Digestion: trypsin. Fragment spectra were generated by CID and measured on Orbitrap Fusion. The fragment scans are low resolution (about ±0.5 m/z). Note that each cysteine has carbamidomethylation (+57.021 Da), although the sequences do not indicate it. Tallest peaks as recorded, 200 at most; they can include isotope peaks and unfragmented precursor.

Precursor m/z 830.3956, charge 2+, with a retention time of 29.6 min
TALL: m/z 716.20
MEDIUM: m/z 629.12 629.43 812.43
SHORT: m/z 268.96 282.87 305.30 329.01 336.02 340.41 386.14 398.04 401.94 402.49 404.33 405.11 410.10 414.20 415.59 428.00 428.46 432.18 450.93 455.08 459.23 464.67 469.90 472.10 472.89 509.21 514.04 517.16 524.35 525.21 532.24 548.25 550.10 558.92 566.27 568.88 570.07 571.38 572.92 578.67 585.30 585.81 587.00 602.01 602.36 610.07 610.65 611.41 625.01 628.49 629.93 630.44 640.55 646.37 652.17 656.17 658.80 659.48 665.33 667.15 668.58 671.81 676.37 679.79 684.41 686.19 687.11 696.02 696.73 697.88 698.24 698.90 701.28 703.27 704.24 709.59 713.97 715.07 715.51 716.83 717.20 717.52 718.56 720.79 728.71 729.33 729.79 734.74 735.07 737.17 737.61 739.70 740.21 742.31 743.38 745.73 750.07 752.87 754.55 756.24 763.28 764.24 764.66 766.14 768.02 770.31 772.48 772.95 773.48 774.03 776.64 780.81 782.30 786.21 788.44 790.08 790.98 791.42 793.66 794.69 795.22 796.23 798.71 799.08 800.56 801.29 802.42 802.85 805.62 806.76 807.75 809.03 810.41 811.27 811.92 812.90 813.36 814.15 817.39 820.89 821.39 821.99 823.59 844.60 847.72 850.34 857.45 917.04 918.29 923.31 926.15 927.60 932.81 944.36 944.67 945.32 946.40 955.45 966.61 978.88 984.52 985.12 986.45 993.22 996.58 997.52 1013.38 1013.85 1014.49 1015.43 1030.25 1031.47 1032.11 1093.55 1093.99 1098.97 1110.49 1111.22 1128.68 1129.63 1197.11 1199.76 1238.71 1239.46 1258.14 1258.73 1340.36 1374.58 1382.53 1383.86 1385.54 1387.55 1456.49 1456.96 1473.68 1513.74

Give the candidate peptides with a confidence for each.
SVDTENGQLSPQEQK 0.99

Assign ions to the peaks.
mz,ion
716.20,y6
812.43,y7-NH3
629.12,b6-NH3 or y5
821.39,precursor-H2O^2
1013.38,b10-H2O
1031.47,b10
944.36,b9
1385.54,b13
686.19,b7-NH3
997.52,y9-NH3
1513.74,b14

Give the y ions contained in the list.
y6.